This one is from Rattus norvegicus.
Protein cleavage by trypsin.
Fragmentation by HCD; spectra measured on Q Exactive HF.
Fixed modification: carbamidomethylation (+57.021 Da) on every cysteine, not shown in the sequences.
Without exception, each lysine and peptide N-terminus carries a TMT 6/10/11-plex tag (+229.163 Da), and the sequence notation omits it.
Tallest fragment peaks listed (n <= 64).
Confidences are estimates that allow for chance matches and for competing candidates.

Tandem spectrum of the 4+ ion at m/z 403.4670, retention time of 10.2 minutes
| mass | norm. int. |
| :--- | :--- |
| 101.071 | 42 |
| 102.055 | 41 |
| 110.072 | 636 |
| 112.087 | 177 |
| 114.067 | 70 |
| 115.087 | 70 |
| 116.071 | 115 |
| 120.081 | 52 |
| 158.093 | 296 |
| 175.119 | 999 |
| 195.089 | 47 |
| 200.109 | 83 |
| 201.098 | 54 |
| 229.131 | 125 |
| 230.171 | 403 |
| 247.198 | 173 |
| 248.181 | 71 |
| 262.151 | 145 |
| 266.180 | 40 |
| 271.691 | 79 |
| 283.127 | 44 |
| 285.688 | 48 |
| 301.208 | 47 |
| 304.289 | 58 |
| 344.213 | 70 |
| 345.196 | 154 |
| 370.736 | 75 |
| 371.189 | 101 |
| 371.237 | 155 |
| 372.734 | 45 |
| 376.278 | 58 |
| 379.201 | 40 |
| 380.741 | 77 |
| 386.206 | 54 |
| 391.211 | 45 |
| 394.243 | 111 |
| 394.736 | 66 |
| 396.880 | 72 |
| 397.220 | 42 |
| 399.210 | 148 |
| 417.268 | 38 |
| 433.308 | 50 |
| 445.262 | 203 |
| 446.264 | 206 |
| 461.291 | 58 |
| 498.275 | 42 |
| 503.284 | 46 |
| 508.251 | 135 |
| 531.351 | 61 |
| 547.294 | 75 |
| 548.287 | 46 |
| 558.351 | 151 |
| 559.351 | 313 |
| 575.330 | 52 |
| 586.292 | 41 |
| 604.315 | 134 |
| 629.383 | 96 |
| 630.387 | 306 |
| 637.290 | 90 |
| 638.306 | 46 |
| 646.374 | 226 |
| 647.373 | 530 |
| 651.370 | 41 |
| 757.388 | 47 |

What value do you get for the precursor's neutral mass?
1609.839 Da, i.e. (m/z − 1.00728) × 4.

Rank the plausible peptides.
#1 TTDGHLTGTVHSR (prob. 0.99)

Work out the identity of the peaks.
ion	m/z
H immonium	110.07
R-NH3 immonium	112.09
y1-NH3	158.09
y1	175.12
y3^2+	200.11
intact tag	230.17
y2	262.15
b5^2+	371.19
y7^2+	379.20
y3	399.21
y4	498.28
b3	547.29
b9-H2O^2+	548.29
b4	604.32
y7	757.39